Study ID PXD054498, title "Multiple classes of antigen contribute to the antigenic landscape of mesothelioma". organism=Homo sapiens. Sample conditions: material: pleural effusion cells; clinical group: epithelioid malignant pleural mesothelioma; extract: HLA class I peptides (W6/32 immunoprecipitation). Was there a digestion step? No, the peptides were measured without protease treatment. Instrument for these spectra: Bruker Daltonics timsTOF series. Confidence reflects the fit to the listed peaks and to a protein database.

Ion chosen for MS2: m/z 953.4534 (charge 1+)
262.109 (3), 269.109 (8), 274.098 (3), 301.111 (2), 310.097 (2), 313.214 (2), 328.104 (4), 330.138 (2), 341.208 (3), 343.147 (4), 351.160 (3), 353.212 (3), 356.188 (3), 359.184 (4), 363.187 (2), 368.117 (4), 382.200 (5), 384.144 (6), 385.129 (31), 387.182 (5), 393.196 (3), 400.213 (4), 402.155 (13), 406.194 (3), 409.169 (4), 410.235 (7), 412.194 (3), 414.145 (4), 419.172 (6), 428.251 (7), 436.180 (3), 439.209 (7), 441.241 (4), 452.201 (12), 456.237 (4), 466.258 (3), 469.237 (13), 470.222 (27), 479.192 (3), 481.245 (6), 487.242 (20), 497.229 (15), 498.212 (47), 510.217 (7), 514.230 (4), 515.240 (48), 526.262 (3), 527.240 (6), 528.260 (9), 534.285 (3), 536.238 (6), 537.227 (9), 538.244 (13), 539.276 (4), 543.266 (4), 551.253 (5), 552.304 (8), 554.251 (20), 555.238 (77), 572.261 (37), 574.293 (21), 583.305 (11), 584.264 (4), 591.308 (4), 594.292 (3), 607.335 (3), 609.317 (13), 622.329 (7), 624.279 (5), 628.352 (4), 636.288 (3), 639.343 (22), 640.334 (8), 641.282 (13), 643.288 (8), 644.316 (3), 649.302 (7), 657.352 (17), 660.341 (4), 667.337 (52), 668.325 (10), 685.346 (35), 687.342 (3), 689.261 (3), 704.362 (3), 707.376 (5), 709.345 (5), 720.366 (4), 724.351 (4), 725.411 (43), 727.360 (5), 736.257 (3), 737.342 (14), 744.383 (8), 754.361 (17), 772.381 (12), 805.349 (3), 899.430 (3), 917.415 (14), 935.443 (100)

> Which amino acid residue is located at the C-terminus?
Y (tyrosine).

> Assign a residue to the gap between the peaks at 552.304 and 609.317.
The spacing comes out at 57.013. That corresponds to glycine (G), residue mass 57.021.

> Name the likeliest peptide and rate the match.
QTDGLGLSY
Assignment confidence: 99%
Close rivals: -

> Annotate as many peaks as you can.
269.109 = y2, 274.098 = internal TDG, 382.200 = y3, 384.144 = b4-H2O, 385.129 = b4-NH3, 387.182 = internal TDGL, 402.155 = b4, 439.209 = y4, 487.242 = a5, 497.229 = b5-H2O, 498.212 = b5-NH3, 515.240 = b5, 534.285 = y5-H2O, 552.304 = y5, 554.251 = b6-H2O, 555.238 = b6-NH3, 572.261 = b6, 591.308 = y6-H2O, 609.317 = y6, 657.352 = a7, 667.337 = b7-H2O, 668.325 = b7-NH3, 685.346 = b7, 724.351 = y7, 744.383 = a8, 754.361 = b8-H2O, 772.381 = b8, 935.443 = p-H2O

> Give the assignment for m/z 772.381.
m/z 772.381: b8, the first 8 residues (QTDGLGLS), charge 1+.

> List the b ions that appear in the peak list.
b4, b5, b6, b7 and b8.